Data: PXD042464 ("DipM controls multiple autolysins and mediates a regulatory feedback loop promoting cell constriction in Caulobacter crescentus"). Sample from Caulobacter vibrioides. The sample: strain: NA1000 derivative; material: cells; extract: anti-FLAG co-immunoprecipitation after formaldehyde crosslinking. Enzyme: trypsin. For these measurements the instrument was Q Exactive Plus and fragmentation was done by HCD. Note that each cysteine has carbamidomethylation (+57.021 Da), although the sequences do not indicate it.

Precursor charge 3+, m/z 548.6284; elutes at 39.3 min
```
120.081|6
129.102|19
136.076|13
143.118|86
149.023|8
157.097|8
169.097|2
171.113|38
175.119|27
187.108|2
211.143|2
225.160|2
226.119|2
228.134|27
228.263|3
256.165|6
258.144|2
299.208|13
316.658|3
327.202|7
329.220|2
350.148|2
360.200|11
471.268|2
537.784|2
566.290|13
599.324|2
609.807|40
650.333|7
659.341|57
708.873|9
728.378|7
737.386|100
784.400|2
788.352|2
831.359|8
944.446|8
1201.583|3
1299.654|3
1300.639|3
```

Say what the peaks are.
y1 +R 175.12 | y5 2+ 316.66 | y9 2+ 537.78 | y10 2+ +G 566.29 | y11 2+ +S 609.81 | y12 2+ +V 659.34 | y13 2+ +V 708.87 | y14 2+ +G 737.39 | b2 +AV 171.11 | b3 +G 228.13 | b4 +V 327.20 | y7-NH3 831.36 | y8-NH3 944.45 | y11-NH3 1201.58 | y12-H2O 1299.65 | y12-NH3 1300.64 | y12-H2O 2+ 650.33 | y14-H2O 2+ 728.38 | a2 143.12 | a4 299.21 | int(VG-CO) 129.10 | int(VG) 157.10 | int(VS-H2O) 169.10 | int(VS) 187.11 | int(VGV) 256.17 | int(SGL) 258.14

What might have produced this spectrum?
1) AVGVVSGLLSEGERDR - 99%